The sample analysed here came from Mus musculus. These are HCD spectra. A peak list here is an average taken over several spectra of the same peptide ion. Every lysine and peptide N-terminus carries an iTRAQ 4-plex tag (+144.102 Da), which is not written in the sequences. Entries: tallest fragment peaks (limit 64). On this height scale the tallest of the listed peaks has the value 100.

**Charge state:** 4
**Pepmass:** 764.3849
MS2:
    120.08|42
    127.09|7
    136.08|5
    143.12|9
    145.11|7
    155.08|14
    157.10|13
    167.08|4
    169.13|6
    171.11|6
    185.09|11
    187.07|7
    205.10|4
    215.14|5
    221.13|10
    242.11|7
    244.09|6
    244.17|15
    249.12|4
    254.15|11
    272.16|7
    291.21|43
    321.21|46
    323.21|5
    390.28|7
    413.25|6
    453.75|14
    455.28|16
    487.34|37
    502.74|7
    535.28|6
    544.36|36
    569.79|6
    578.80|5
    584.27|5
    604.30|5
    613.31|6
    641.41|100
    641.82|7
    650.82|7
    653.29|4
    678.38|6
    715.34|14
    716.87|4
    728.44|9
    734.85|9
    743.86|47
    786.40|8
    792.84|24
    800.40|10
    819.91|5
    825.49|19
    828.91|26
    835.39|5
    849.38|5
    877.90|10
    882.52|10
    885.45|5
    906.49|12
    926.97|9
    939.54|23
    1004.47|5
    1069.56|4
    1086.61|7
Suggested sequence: GPRPGS[+79.9663]LDYSSGEGLGLTFGGPSPGPVK
Confidence: 99%
Other contenders: -
Modifications: phosphorylation on S6; Molecular formula: C127[13C]6H209N34[15N]2O44P; Calculated monoisotopic mass: 3053.5103 Da; Intensity explained: 91%; Organism: Mus musculus; Order not fixed by the main ion series: G1-R3, P4-D8, S10-G14, L17-T18
Annotated peaks: y1 = 291.21, y2 = 390.28, y3 = 487.34, y3(2+) = 244.17, y4 = 544.36, y5 = 641.41, y5(2+) = 321.21, y6 = 728.44, y7 = 825.49, y7(2+) = 413.25, y8 = 882.52, y9 = 939.54, y10 = 1086.61, b3 = 455.28, b8 = 1004.47, b8(2+) = 502.74, b9(2+) = 584.27, b14(2+) = 792.84, b15(2+) = 849.38, b16(2+) = 877.90, b6-H3PO4 = 678.38, b8-H3PO4 = 906.49, b8-H3PO4(2+) = 453.75, b9-H3PO4 = 1069.56, b9-H3PO4(2+) = 535.28, b10-H3PO4(2+) = 578.80, b12-H3PO4(2+) = 650.82, b13-H3PO4(2+) = 715.34, b14-H3PO4(2+) = 743.86, b15-H3PO4(2+) = 800.40, b16-H3PO4(2+) = 828.91, b17-H3PO4(2+) = 885.45, internal PG-CO = 127.09, internal GL-CO = 143.12, internal PG = 155.08, internal PS-CO = 157.10, internal PS-H2O = 167.08, internal GL = 171.11, internal PS = 185.09, internal GE = 187.07, internal FG = 205.10, internal LT = 215.14, internal TF-CO = 221.13, internal GPS = 242.11, internal GEG = 244.09, internal TF = 249.12, internal GPV = 254.15, internal GLT = 272.16, imm. F = 120.08, imm. Y = 136.08, intact tag = 145.11